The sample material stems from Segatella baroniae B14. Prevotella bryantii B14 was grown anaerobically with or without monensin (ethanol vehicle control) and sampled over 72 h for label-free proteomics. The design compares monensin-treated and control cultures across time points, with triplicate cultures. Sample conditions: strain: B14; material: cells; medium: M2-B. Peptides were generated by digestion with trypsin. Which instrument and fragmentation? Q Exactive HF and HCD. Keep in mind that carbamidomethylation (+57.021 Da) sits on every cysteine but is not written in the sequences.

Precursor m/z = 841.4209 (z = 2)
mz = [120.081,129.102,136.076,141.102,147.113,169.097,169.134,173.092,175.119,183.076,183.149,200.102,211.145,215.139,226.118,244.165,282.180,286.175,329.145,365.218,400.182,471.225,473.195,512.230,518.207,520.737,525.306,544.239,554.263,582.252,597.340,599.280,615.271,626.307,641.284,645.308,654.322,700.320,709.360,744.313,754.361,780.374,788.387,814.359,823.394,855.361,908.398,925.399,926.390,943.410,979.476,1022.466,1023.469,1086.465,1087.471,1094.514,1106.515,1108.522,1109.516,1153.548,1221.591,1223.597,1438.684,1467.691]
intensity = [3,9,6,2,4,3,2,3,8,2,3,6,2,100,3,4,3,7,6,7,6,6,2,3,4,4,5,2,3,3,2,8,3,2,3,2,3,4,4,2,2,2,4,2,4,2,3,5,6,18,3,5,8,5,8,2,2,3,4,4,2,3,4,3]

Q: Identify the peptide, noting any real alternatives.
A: AQEAAQTNEPIATAAPV
Probability: 0.99
Alternative assignments: -

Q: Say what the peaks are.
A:
141.102,internal-AP-CO
169.097,internal-AP
173.092,internal-AT
183.076,b2-NH3
183.149,internal-PI-CO
200.102,b2
211.145,internal-PI
215.139,y2
282.180,internal-PIA
286.175,y3
329.145,b3
400.182,b4
473.195,internal-QTNE
582.252,b6-NH3
599.280,b6
700.320,b7
814.359,b8
925.399,b9-H2O
926.390,b9-NH3
943.410,b9
1153.548,b11
1467.691,b15

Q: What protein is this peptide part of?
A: Putative lipoprotein (PBR_1365, D8DUP2), residues 36 to 52.

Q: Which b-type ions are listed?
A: b2, b3, b4, b6, b7, b8, b9, b11 and b15.

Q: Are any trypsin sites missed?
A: Missed sites: 0.

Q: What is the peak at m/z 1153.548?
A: The signal at m/z 1153.548 corresponds to b11, namely the first 11 residues (AQEAAQTNEPI), charge 1+.